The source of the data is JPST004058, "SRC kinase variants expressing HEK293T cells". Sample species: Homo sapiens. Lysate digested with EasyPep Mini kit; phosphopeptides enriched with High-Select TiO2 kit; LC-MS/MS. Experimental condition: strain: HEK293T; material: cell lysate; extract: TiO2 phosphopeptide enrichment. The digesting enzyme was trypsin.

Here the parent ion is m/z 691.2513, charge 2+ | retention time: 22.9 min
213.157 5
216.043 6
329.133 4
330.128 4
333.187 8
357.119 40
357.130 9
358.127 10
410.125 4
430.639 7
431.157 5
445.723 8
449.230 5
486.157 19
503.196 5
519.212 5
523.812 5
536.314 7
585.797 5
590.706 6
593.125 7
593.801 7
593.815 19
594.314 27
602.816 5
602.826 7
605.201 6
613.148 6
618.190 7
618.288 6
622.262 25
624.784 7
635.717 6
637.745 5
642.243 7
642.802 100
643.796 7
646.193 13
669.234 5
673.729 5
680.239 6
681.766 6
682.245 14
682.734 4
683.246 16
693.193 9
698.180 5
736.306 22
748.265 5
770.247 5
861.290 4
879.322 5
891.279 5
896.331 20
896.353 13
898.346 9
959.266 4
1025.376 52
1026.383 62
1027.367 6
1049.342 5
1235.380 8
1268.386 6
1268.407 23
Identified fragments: y7 isotope (1026.383); y7 (1025.376); b2 (357.119); y4 (622.262); y8 (1268.407); y5 (736.306); y6 (896.331); b3 (486.157); precursor-18^2 (682.245); b4 (646.193); y2 (333.187); b8 (1235.380); imm(Y(ph)) (216.043); y6-17 (879.322); precursor-17^2 (682.734)
Peptide candidates:
1. LY[Phospho]EC[Carbamidomethyl]NEC[Carbamidomethyl]WK	high
Molecular formula: C56H81N14O21PS2 | Monoisotopic mass: 1380.4880 Da | Mass error: +0.1 ppm | Matched intensity: 42% | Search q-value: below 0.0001 | Protein: Zinc finger protein 620 (ZNF620, Q6ZNG0) | Species: Homo sapiens | Residues whose order the peaks leave open: E6-C7